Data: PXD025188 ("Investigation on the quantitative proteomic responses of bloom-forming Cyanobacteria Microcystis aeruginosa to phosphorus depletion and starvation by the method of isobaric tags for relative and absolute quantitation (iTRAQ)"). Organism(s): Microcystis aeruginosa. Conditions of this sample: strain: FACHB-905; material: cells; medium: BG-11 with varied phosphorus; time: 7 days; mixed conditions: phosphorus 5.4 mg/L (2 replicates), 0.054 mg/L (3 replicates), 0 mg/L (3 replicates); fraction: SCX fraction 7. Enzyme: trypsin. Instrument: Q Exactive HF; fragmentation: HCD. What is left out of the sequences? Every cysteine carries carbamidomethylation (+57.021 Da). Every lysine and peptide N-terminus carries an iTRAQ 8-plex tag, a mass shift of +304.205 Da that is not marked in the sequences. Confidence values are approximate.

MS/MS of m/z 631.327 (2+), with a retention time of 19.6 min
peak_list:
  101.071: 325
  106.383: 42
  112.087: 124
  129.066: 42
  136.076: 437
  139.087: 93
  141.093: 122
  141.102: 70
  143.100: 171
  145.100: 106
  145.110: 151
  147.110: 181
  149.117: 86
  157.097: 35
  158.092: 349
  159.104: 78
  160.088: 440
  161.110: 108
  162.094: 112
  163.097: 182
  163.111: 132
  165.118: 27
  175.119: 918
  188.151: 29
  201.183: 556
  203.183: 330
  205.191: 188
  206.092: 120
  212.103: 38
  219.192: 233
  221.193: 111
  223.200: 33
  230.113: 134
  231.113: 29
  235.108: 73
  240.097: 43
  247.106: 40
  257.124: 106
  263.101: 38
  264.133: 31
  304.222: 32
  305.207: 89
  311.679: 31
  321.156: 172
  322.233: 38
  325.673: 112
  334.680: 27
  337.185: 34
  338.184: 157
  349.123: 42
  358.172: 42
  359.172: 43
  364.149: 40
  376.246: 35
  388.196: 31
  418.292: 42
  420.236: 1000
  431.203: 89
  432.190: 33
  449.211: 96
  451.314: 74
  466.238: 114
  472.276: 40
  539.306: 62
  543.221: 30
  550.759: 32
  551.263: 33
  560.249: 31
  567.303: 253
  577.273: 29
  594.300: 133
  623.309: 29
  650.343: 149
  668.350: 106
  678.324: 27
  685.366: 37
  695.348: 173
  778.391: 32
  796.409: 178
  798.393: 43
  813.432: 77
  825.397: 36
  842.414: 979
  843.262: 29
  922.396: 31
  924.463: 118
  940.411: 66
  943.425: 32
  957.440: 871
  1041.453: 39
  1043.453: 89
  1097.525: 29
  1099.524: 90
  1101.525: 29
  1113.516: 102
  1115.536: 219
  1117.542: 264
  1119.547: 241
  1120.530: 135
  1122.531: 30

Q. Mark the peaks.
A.
175.12  y1 +R
338.18  y2 +Y
466.24  y3 +Q
594.30  y4 +Q
695.35  y5 +T
842.41  y6 +F
420.24  b1 +N[+0.9840]
567.30  b2 +F
668.35  b3 +T
796.41  b4 +Q
924.46  b5 +Q
158.09  y1-NH3
321.16  y2-NH3
449.21  y3-NH3
577.27  y4-NH3
678.32  y5-NH3
825.40  y6-NH3
650.34  b3-H2O
778.39  b4-H2O
539.31  a2
212.10  internal TQ-H2O
230.11  internal TQ
257.12  internal QQ
358.17  internal TQQ
101.07  imm Q
112.09  imm R-NH3
136.08  imm Y

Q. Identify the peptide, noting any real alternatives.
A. {"N[+0.9840]FTQQYR": "near certain, 99%"}